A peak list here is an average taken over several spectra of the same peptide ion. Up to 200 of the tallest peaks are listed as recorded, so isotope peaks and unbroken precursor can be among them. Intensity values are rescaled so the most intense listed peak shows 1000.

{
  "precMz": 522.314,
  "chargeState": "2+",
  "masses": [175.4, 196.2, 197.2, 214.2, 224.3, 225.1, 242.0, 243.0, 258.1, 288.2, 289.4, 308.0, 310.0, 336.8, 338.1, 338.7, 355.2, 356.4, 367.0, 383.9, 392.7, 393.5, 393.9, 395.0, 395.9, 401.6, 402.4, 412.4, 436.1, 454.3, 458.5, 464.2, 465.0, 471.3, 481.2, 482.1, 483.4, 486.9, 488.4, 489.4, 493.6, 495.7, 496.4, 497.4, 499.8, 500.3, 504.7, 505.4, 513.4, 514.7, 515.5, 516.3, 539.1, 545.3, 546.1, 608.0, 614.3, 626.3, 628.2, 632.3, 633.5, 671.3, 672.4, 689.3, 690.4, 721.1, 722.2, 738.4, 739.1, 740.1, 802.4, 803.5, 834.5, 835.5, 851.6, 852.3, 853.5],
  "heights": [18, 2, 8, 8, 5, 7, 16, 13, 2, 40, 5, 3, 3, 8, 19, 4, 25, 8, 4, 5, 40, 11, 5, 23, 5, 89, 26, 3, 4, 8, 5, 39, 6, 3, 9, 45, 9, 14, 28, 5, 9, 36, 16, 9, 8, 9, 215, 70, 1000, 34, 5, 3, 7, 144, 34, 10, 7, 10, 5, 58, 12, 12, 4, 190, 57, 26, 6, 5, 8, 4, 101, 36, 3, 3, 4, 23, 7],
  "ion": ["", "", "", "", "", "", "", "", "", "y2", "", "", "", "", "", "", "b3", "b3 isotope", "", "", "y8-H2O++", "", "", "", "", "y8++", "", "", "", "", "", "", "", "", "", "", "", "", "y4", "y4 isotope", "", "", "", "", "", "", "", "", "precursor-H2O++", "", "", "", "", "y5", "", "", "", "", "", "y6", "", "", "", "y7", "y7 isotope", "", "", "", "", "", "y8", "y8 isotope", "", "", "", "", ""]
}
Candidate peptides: {"QLLGSGSILR": "high"}
Theoretical neutral mass: 1042.6135 Da | Explained intensity: 66% | Backbone bonds with an ion: 6 of 9 | Residues the ladder does not order: Q1-L2, S7-I8, L9-R10

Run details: The sample originates from Escherichia coli. Acquired with CID fragmentation. Fragment tolerance: 0.5 m/z.